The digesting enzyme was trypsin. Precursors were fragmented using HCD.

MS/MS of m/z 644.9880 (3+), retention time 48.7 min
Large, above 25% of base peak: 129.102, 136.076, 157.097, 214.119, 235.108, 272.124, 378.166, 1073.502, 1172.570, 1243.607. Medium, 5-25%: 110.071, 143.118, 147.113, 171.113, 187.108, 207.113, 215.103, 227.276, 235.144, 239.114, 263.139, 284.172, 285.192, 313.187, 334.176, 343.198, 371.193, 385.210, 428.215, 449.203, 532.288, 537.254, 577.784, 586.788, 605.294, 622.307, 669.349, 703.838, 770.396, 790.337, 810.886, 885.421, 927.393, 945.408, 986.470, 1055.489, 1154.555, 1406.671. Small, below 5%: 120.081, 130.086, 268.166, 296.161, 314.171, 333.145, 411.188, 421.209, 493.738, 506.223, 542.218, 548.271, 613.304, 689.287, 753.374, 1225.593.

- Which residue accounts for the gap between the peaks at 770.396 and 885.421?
  Spacing 115.025 -> aspartate (D), residue mass 115.027.

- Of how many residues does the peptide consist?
  Its length is 17 residues.

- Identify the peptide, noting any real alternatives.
    [Carbamyl]-LGVDVYAVSTDTHFTHK: 0.85

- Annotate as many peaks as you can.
  * 110.071 = imm. H
* 120.081 = imm. F
* 129.102 = a1
* 130.086 = y1-NH3
* 136.076 = imm. Y
* 143.118 = int(AV-CO)
* 147.113 = y1
* 157.097 = b1
* 171.113 = int(AV)
* 187.108 = int(VS)
* 207.113 = int(YA-CO)
* 214.119 = b2
* 215.103 = int(VD)
* 235.108 = int(YA)
* 235.144 = int(VY-CO)
* 239.114 = int(TH)
* 263.139 = int(VY)
* 272.124 = int(GVD)
* 284.172 = y2
* 285.192 = a3
* 313.187 = b3
* 314.171 = int(VDV)
* 334.176 = int(VYA)
* 371.193 = int(GVDV)
* 378.166 = int(DVY)
* 421.209 = int(YAVS)
* 428.215 = b4
* 449.203 = int(DVYA)
* 493.738 = y8++
* 532.288 = y4
* 537.254 = y9++
* 577.784 = y10-H2O++
* 586.788 = y10++
* 613.304 = y11-H2O++
* 622.307 = y11++
* 669.349 = y5
* 703.838 = y12++
* 753.374 = y13++
* 770.396 = y6
* 810.886 = y14++
* 885.421 = y7
* 986.470 = y8
* 1055.489 = y9-H2O
* 1073.502 = y9
* 1154.555 = y10-H2O
* 1172.570 = y10
* 1225.593 = y11-H2O
* 1243.607 = y11
* 1406.671 = y12